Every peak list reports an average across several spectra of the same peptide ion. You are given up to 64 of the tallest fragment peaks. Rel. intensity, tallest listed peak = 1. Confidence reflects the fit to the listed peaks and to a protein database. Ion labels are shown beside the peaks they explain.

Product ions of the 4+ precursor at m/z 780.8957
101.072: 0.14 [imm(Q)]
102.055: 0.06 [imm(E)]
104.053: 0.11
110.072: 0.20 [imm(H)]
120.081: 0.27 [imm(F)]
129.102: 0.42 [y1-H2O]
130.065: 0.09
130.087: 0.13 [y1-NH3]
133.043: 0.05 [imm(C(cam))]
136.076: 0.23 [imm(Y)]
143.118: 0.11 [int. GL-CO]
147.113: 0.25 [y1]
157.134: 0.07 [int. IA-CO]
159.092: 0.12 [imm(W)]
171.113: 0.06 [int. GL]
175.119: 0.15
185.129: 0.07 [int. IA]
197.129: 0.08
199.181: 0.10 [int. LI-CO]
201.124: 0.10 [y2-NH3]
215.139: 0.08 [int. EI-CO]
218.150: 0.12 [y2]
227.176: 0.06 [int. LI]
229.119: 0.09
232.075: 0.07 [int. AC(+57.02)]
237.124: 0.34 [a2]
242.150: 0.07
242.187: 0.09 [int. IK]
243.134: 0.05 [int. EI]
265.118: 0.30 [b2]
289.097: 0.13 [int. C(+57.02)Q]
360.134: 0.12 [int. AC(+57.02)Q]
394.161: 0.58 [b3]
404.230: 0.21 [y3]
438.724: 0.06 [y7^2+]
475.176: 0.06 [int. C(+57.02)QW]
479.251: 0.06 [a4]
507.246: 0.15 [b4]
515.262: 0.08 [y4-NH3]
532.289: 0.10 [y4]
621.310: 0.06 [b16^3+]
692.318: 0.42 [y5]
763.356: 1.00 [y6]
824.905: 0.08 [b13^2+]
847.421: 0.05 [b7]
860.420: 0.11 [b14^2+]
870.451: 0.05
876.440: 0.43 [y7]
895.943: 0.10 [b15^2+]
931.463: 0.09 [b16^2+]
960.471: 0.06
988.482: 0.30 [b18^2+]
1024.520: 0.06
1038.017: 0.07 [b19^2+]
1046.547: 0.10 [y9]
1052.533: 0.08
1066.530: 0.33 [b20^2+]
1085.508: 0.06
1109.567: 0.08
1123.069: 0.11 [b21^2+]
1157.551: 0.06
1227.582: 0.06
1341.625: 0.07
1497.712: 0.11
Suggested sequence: TYEIKPDEQFLFHAAAGGVGLIAC(+57.02)QWAK - firm, 99%
PTMs: carbamidomethylation on C24
Formula: C144H214N36O40S
Cleavages seen: 18 of 27
From protein: Quinone oxidoreductase 1 (qorA, P28304)
Position in protein: 135-162
Stretches of unproven order: T1-Y2, K5-D7, E8-H13

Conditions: In terms of species, the sample is from Escherichia coli. Precursor fragmentation: HCD.